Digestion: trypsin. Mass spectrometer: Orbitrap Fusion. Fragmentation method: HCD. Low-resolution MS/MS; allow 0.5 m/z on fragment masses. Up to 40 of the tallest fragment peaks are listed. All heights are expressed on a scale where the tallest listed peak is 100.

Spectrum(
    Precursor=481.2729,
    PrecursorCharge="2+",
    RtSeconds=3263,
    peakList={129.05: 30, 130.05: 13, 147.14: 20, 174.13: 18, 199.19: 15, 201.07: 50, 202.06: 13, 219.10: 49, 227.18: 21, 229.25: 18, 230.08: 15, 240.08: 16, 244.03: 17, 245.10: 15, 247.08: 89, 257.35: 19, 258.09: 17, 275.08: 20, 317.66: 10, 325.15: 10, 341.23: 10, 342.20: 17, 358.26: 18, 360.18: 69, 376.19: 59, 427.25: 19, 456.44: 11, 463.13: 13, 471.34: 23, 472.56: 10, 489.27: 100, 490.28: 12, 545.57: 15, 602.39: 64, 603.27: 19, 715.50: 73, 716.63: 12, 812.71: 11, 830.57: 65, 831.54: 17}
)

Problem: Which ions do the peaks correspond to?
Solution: 147.14 = y1 | 275.08 = y2 | 376.19 = y3 | 489.27 = y4 | 602.39 = y5 | 715.50 = y6 | 830.57 = y7 | 247.08 = b2 | 360.18 = b3 | 471.34 = y4-H2O | 342.20 = b3-H2O | 219.10 = a2 | 358.26 = y3-H2O or y6(2+) | 490.28 = y4 iso1 | 603.27 = y5 iso1 | 716.63 = y6 iso1 | 831.54 = y7 iso1

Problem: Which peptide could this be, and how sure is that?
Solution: MDLLLTQK
Estimated confidence: confident, 99%

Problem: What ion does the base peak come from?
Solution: The ion y4 accounts for m/z 489.27: the last 4 residues (LTQK), charge 1+.